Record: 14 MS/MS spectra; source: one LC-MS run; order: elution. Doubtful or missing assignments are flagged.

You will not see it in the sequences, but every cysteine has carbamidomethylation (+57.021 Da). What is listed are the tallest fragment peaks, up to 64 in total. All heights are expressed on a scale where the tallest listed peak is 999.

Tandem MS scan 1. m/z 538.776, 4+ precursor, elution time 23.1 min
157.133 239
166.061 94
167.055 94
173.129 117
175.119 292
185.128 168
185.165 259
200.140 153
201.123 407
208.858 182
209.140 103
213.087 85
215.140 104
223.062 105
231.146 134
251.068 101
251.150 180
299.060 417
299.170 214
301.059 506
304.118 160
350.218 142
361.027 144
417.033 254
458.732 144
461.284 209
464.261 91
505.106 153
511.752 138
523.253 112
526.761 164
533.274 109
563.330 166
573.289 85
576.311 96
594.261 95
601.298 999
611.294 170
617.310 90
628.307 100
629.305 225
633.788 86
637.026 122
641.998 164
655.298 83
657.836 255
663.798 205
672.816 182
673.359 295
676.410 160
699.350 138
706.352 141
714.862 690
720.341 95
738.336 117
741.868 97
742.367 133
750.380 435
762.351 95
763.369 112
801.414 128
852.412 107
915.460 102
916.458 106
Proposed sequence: VIHVNLMYEHNQPDGTKR with an M+1 precursor [firm, 99%]
Mods: none | Calculated monoisotopic mass: 2150.0691 Da
Fragment assignments:
175.119  y1
461.284  y4
231.146  y4²⁺
576.311  y5
673.359  y6
801.414  y7
915.460  y8
526.761  y9²⁺
672.816  y11²⁺
738.336  y12²⁺
601.298  y15³⁺
350.218  b3
563.330  b5
676.410  b6
185.165  a2
464.261  internal IHVN
916.458  y8 isotope

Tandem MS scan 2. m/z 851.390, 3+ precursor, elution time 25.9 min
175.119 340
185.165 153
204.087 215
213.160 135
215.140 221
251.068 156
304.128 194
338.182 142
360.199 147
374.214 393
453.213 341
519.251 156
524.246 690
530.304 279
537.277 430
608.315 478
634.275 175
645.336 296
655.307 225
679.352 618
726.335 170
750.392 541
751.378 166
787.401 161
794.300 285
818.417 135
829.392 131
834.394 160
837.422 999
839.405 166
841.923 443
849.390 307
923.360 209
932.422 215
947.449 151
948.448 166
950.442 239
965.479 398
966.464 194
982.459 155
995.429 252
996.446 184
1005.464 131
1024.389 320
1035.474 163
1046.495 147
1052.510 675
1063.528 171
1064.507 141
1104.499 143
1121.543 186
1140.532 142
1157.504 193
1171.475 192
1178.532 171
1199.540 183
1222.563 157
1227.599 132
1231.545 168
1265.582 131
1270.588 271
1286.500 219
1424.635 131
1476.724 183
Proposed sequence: SIHDAPPMTLDSSM(+15.99)SQSAAAYAQR with an M+1 precursor [firm, 99%]
Mods: oxidation on M14 | Calculated monoisotopic mass: 2550.1479 Da
Fragment assignments:
175.119  y1
374.214  y3
537.277  y4
608.315  y5
679.352  y6
750.392  y7
837.422  y8
965.479  y9
1052.510  y10
1199.540  y11
338.182  b3
453.213  b4
524.246  b5
849.390  b8
950.442  b9
1063.528  b10
1265.582  b12
948.448  y9-NH3
1424.635  y14-CH4SO
1005.464  y19-H2O²⁺
932.422  b9-H2O
215.140  internal TL
655.307  internal PPMTLD

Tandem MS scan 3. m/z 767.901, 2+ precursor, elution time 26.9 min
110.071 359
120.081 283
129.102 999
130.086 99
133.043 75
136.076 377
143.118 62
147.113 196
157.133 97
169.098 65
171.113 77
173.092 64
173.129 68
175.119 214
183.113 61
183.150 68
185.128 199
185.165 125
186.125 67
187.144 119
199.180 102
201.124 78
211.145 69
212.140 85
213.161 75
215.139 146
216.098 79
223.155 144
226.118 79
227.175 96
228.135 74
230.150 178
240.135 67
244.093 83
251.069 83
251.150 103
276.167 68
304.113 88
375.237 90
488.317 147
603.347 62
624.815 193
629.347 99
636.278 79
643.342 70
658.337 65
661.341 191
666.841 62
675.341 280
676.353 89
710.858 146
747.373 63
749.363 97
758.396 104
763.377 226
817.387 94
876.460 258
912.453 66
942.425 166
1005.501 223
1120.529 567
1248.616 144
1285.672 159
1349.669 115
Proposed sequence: IATKDELCDIVTR with an M+1 precursor [firm, 99%]
Mods: only the fixed ones | Calculated monoisotopic mass: 1532.7868 Da
Fragment assignments:
175.119  y1
276.167  y2
375.237  y3
488.317  y4
603.347  y5
763.377  y6
876.460  y7
1005.501  y8
1120.529  y9
1248.616  y10
624.815  y10²⁺
1349.669  y11
675.341  y11²⁺
710.858  y12²⁺
185.128  b2
658.337  b6
157.133  a2
758.396  precursor-H2O²⁺
133.043  immonium C(cam)

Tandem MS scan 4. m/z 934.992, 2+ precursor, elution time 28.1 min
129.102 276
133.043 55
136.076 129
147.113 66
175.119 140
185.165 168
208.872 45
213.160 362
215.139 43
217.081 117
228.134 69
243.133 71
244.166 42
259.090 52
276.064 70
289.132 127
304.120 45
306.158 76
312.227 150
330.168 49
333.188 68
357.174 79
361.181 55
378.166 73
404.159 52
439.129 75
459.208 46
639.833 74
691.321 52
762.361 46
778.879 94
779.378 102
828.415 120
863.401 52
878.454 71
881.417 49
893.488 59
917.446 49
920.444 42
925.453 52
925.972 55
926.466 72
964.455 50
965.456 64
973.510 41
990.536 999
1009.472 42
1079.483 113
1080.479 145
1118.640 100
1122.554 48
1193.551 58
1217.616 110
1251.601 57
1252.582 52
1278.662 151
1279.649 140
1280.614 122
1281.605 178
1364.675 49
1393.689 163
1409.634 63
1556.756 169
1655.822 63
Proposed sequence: IVVYDCKPGYQLVGTR with an M+1 precursor [firm, 99%]
Mods: only the fixed ones | Calculated monoisotopic mass: 1866.9662 Da
Fragment assignments:
175.119  y1
333.188  y3
893.488  y8
990.536  y9
1118.640  y10
1278.662  y11
639.833  y11²⁺
1393.689  y12
1556.756  y13
778.879  y13²⁺
1655.822  y14
828.415  y14²⁺
213.160  b2
312.227  b3
973.510  y9-NH3
185.165  a2
925.972  precursor-NH3²⁺
276.064  internal DC
289.132  internal CK
378.166  internal VYD
404.159  internal DCK
439.129  internal YDC
133.043  immonium C(cam)
136.076  immonium Y
779.378  y13²⁺ isotope
926.466  precursor-NH3²⁺ isotope

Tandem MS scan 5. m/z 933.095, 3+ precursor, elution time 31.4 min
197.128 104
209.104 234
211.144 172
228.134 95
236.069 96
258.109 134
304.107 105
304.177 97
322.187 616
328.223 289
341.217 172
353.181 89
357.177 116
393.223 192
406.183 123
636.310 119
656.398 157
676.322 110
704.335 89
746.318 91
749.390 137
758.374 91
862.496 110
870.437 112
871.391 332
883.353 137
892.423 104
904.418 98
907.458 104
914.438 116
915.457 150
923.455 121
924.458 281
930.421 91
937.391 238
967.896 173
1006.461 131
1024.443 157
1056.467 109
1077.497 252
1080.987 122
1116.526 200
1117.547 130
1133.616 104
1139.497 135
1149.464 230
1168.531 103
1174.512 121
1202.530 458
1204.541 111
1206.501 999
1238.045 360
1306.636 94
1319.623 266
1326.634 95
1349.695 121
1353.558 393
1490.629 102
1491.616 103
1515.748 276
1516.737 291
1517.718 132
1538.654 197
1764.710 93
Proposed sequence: LAHAGADIIGINCHFGPDECIEACR with an M+1 precursor [firm, 99%]
Mods: only the fixed ones | Calculated monoisotopic mass: 2795.2578 Da
Fragment assignments:
406.183  y3
937.391  y7
1149.464  y9
1206.501  y10
1353.558  y11
1490.629  y12
1764.710  y14
967.896  y16²⁺
1024.443  y17²⁺
1080.987  y18²⁺
1202.530  y21²⁺
1238.045  y22²⁺
871.391  y23³⁺
322.187  b3
393.223  b4
636.310  b7
749.390  b8
1306.636  b13
304.177  b3-H2O
209.104  internal AH
228.134  internal IN
357.177  internal GADI

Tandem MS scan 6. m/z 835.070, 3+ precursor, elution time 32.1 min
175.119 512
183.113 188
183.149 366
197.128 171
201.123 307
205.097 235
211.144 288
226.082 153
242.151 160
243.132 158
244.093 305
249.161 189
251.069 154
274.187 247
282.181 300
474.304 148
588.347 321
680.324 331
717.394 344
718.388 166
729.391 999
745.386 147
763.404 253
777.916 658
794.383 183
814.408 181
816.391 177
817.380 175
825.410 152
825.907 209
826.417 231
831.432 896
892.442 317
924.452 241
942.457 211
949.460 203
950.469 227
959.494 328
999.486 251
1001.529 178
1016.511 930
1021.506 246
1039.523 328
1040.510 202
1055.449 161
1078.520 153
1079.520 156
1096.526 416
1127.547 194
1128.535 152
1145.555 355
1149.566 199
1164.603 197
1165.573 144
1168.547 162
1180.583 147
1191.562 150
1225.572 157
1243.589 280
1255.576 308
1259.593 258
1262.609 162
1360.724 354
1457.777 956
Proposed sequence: FGETSKIEFGFNEGQNENTVVR with an M+1 precursor [firm, 99%]
Mods: none | Calculated monoisotopic mass: 2501.1823 Da
Fragment assignments:
175.119  y1
274.187  y2
474.304  y4
588.347  y5
717.394  y6
831.432  y7
959.494  y8
1016.511  y9
1145.555  y10
1259.593  y11
1149.566  y20²⁺
205.097  b2
763.404  b7
892.442  b8
1039.523  b9
1096.526  b10
1243.589  b11
814.408  y7-NH3
942.457  y8-NH3
999.486  y9-NH3
1127.547  y10-H2O
1128.535  y10-NH3
745.386  b7-H2O
1021.506  b9-H2O
1078.520  b10-H2O
1079.520  b10-NH3
1225.572  b11-H2O
183.113  internal TV-H2O
201.123  internal TV
226.082  internal NE-H2O
243.132  internal IE
244.093  internal NE

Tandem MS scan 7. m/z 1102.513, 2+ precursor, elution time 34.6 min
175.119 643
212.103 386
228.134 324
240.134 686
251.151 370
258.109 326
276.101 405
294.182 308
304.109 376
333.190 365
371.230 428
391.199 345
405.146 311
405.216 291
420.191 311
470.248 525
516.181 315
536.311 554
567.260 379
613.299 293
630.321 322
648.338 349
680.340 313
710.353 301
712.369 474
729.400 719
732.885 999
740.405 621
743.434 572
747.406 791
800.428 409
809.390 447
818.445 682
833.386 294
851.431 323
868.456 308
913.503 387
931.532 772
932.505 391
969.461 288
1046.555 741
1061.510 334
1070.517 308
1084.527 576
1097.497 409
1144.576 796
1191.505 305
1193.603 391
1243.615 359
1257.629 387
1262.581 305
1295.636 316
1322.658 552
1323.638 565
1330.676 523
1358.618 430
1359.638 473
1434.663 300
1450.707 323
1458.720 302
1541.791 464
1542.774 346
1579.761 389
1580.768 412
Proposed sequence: EGYTFM(+15.99)QSVGEEFLVHGTR with an M+1 precursor [good, 90%]
Mods: oxidation on M6 | Calculated monoisotopic mass: 2202.0052 Da | Source protein: SAP domain-containing protein (pdam_00020638, A0A3M6UY15) | Residues: 395-413
Fragment assignments:
175.119  y1
333.190  y3
470.248  y4
1144.576  y10
1330.676  y12

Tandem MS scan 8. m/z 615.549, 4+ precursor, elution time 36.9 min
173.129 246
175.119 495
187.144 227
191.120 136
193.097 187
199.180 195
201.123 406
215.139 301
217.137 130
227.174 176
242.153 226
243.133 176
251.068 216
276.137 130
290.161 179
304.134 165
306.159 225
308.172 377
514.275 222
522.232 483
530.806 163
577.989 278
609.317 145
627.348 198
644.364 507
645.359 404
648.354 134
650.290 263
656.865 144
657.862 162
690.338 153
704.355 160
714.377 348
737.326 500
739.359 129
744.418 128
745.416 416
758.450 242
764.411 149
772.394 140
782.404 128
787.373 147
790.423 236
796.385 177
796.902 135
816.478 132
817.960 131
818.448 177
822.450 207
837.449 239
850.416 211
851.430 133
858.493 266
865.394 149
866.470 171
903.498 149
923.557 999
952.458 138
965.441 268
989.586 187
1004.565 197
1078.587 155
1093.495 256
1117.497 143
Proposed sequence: NGSLEDHIEQLKQDLSQSEMR with an M+2 precursor [fair, 80%] / N(+0.98)GSLEDHIEQLKQDLSQSEMR with an M+1 precursor [speculative, 10%]
The extra dalton could be deamidation or an isotope peak.
Source protein: Uncharacterized protein (pdam_00001018, A0A3M6T619) | Residues: 308-328
Fragment assignments under the best match:
175.119  y1
306.159  y2
522.232  y4
650.290  y5
737.326  y6
850.416  y7
965.441  y8
1093.495  y9
796.385  y13²⁺
787.373  y13-H2O²⁺

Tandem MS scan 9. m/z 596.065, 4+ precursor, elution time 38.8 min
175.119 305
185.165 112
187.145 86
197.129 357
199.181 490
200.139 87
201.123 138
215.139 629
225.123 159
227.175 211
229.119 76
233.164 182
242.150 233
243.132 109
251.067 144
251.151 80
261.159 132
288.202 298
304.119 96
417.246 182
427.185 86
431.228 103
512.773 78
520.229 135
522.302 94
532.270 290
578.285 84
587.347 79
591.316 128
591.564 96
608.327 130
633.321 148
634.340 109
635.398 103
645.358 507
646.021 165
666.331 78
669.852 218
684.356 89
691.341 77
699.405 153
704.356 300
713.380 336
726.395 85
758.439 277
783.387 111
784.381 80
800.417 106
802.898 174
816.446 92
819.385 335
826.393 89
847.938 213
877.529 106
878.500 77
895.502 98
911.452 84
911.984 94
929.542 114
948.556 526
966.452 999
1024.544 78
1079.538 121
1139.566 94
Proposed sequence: EISDLKDQLAKDEHLIDELR with an M+1 precursor [firm, 99%]
Mods: none | Calculated monoisotopic mass: 2379.2282 Da | Source protein: Rootletin-like coiled-coil domain-containing protein (pdam_00009995, A0A3M6V0K0) | Residues: 1322-1341
Fragment assignments:
175.119  y1
288.202  y2
417.246  y3
532.270  y4
645.358  y5
758.439  y6
895.502  y7
1024.544  y8
512.773  y8²⁺
1139.566  y9
634.340  y10²⁺
669.852  y11²⁺
726.395  y12²⁺
847.938  y14²⁺
911.984  y15²⁺
608.327  y15³⁺
646.021  y16³⁺
684.356  y17³⁺
713.380  y18³⁺
243.132  b2
225.123  b2-H2O
427.185  b4-H2O
783.387  b7-H2O
911.452  b8-H2O
802.898  b14-H2O²⁺
215.139  a2
591.316  precursor-H2O⁴⁺
591.564  precursor-NH3⁴⁺
199.181  internal LI-CO
200.139  internal AK
201.123  internal IS
227.175  internal LI
229.119  internal DL
242.150  internal QL
251.151  internal HL

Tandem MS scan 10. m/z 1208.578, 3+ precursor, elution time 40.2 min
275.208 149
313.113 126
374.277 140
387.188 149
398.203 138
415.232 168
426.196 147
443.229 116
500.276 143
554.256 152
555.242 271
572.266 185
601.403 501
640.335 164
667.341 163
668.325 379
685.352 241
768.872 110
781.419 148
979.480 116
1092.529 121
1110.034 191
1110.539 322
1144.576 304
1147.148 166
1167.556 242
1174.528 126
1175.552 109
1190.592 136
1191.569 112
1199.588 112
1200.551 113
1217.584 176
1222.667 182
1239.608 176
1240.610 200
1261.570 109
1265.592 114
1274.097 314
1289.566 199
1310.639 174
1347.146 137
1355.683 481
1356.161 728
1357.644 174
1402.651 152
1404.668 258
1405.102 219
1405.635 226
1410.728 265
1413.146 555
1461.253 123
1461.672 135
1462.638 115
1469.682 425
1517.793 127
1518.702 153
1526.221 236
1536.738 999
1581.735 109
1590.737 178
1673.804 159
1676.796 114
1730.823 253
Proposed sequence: ANSGLELIDYNVDNFNLGHPEAFCSEDGAVVKK with an M+1 precursor [firm, 99%]
Mods: only the fixed ones | Calculated monoisotopic mass: 3621.7046 Da | Source protein: Sushi, von Willebrand factor type A, EGF and pentraxin domain-containing protein 1 (pdam_00004327, A0A3M6T8D1) | Residues: 893-925
Fragment assignments:
275.208  y2
374.277  y3
601.403  y6
1092.529  y10
1239.608  y11
1310.639  y12
1536.738  y14
768.872  y14²⁺
1673.804  y15
1730.823  y16
979.480  y18²⁺
1110.034  y20²⁺
1167.556  y21²⁺
1274.097  y23²⁺
1413.146  y25²⁺
1469.682  y26²⁺
1526.221  y27²⁺
1590.737  y28²⁺
443.229  b5
572.266  b6
685.352  b7
1404.668  b13
1518.702  b14
1265.592  y23-NH3²⁺
1581.735  y28-H2O²⁺
313.113  b4-NH3
426.196  b5-NH3
554.256  b6-H2O
555.242  b6-NH3
667.341  b7-H2O
668.325  b7-NH3
781.419  b8-NH3
415.232  a5
387.188  internal SGLE
1110.539  y20²⁺ isotope
1240.610  y11 isotope

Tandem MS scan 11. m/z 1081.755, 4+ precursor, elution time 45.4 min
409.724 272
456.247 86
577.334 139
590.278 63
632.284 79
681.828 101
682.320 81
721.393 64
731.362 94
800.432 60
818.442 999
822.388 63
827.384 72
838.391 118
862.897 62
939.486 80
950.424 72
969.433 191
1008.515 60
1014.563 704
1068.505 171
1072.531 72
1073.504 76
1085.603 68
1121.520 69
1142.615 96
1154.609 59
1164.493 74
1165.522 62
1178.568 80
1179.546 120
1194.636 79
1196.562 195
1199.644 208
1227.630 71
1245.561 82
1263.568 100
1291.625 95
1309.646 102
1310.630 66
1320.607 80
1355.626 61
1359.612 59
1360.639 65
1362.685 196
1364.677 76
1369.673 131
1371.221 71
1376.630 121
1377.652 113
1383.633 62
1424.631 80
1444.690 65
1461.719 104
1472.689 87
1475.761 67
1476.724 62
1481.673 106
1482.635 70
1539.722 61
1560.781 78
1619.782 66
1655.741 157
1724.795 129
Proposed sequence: MLDN(+0.98)GDGTFDCLFVPEDEGRHDVEVLYGGAPVPGSPFSVK [tentative, 55%] / MLDNGDGTFDCLFVPEDEGRHDVEVLYGGAPVPGSPFSVK with an M+1 precursor [speculative, 35%]
The extra dalton could be deamidation or an isotope peak.
Fragment assignments under the best match:
577.334  y5
721.393  y7
818.442  y8
409.724  y8²⁺
1014.563  y10
1085.603  y11
1142.615  y12
1199.644  y13
1362.685  y14
1475.761  y15
1369.673  y26²⁺
1360.639  y38³⁺
950.424  b25³⁺
1481.673  b26²⁺
1655.741  b30²⁺
800.432  y8-H2O

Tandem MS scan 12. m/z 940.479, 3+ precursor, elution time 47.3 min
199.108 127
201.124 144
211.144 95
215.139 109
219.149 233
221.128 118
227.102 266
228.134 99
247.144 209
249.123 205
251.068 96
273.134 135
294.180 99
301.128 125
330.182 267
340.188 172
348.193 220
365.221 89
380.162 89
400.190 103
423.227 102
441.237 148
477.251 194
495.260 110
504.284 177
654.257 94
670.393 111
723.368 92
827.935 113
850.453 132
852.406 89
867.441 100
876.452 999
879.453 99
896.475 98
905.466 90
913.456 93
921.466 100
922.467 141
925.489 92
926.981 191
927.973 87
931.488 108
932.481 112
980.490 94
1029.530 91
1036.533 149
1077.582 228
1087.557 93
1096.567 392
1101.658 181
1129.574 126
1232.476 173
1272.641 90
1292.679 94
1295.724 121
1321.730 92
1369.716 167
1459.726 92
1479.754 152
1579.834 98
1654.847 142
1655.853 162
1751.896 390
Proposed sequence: FVTFMPEITPPTSPHVALEAASEAFK with an M+2 precursor [firm, 99%]
Mods: none | Calculated monoisotopic mass: 2816.4095 Da
Fragment assignments:
294.180  y2
365.221  y3
723.368  y7
1036.533  y10
1369.716  y13
1654.847  y16
827.935  y16²⁺
1751.896  y17
876.452  y17²⁺
1096.567  y21²⁺
247.144  b2
348.193  b3
495.260  b4
852.406  b7
926.981  b17²⁺
867.441  y17-H2O²⁺
1087.557  y21-H2O²⁺
330.182  b3-H2O
477.251  b4-H2O
219.149  a2
199.108  internal TP
201.124  internal VT
215.139  internal IT
221.128  internal TF-CO
227.102  internal PE
249.123  internal TF
340.188  internal PEI
380.162  internal TFM
441.237  internal PEIT
1655.853  y16 isotope

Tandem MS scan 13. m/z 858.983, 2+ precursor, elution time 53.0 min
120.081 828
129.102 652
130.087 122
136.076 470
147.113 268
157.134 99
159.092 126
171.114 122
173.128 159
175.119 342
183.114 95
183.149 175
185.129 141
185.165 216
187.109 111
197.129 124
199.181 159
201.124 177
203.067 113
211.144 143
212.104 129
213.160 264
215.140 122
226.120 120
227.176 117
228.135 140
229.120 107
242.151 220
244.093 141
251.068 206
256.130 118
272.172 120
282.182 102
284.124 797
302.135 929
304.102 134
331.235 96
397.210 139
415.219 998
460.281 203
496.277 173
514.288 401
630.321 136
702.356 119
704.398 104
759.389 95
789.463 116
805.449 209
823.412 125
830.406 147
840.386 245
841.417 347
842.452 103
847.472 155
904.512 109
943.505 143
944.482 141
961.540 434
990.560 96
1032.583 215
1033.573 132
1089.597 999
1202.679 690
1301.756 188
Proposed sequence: DSVLVIGAGVTMIEALK with an M+1 precursor [firm, 99%]
Mods: none | Calculated monoisotopic mass: 1714.9539 Da
Fragment assignments:
147.113  y1
331.235  y3
460.281  y4
704.398  y6
805.449  y7
904.512  y8
961.540  y9
1032.583  y10
1089.597  y11
1202.679  y12
1301.756  y13
203.067  b2
302.135  b3
415.219  b4
514.288  b5
129.102  y1-H2O
130.087  y1-NH3
284.124  b3-H2O
397.210  b4-H2O
496.277  b5-H2O
157.134  internal AL-CO
171.114  internal IG
173.128  internal VT-CO
183.114  internal VT-H2O
185.129  internal AL
185.165  internal VL-CO
187.109  internal SV
201.124  internal VT
213.160  internal VL
228.135  internal AGV
242.151  internal IGA

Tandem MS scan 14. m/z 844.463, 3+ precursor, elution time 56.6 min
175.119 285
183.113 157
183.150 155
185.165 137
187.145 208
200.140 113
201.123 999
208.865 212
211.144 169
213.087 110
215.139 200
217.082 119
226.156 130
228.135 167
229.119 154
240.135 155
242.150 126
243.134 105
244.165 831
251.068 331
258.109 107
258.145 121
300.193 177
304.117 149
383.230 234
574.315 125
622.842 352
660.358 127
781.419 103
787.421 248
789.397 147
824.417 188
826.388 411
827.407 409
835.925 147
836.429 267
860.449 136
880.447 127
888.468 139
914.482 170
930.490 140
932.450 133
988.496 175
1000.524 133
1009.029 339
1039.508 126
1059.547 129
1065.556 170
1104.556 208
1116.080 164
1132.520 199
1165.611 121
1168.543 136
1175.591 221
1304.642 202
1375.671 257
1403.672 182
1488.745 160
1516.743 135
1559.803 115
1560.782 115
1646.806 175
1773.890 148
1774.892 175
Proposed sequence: SLVTLGTVISALAEASENSISKDPK with an M+1 precursor [firm, 99%]
Mods: none | Calculated monoisotopic mass: 2529.3538 Da
Fragment assignments:
244.165  y2
574.315  y5
888.468  y8
1104.556  y10
1175.591  y11
1304.642  y12
1375.671  y13
1488.745  y14
1559.803  y15
1646.806  y16
880.447  y17²⁺
1009.029  y20²⁺
1065.556  y21²⁺
1116.080  y22²⁺
1165.611  y23²⁺
201.123  b2
300.193  b3
226.156  y2-H2O
1000.524  y20-NH3²⁺
183.113  b2-H2O
383.230  b4-H2O
240.135  internal GTV-H2O
258.145  internal GTV

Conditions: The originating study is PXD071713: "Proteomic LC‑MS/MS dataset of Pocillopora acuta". The analysed material came from Pocillopora acuta. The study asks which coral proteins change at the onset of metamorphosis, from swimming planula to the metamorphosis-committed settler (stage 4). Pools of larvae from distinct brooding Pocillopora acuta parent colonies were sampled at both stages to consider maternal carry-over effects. Pools of 10 larvae extracted with TFA and neutralised with Tris, reduced (TCEP), alkylated (chloroacetamide), trypsin-digested and C18-desalted. NanoLC on CSH C18 with a 45 min gradient, Q Exactive HF, positive ESI, Top20 DDA. The sample: material: whole larvae (pool of 10); time: stage 4 settler. Proteolytic enzyme: trypsin. The mass spectrometer used was Q Exactive HF, with HCD as the fragmentation method.